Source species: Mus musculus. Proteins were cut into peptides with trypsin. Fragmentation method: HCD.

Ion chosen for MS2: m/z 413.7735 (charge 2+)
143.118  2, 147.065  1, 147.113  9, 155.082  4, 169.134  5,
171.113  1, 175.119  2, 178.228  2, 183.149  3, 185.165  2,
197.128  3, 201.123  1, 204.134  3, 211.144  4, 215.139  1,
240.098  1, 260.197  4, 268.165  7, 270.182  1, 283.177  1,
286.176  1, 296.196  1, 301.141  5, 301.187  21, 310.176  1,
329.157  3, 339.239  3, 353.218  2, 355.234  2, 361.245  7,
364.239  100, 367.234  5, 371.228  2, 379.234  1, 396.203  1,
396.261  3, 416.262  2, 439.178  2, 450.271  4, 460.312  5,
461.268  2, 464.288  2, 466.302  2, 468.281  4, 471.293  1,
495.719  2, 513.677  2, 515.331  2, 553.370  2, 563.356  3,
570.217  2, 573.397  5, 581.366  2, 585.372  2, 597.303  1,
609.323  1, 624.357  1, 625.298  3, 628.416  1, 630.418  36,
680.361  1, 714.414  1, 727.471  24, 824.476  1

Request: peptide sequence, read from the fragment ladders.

In neutral form, the 2+ precursor at m/z 413.7735 has a mass of 825.532 Da.

For the y series, read from the C-terminus and start from water plus a proton (19.018):
y1 147.113: +128.095 = K
y2 260.197: +113.084 = L/I
y3 361.245: +101.048 = T
y4 460.312: +99.067 = V
y5 573.397: +113.085 = L/I
y6 630.418: +57.021 = G
y7 727.471: +97.053 = P
The last y ion falls 99.07 short of MH+, which corresponds to V

The b ladder begins at 1.007 (a proton) and is read from the N-terminus:
b2 197.128: +196.121 = a gap (could be P + V, in either order)
b4 367.234: +170.106 = a gap (could be A + V, or G + L/I, in either order)
b5 466.302: +99.068 = V
Delta mass, final b ion to full peptide (MH+ minus water): 342.23 = a stretch of undetermined residues

Peptide: VPGLVTLK | calculated mass: 825.532 Da. These steps cannot tell L from I.

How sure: near certain
Fragment matches:
int. GL-CO	143.12
y1	147.11
int. PG	155.08
a2	169.13
int. GL	171.11
b2	197.13
int. VT	201.12
int. TL	215.14
y2	260.20
int. PGL	268.17
int. GLV	270.18
a4	339.24
y7-H2O²⁺	355.23
y3	361.25
y7²⁺	364.24
b4	367.23
int. GLVT	371.23
y4	460.31
b5	466.30
int. PGLVT	468.28
y5	573.40
int. PGLVTL	581.37
y6	630.42
y7	727.47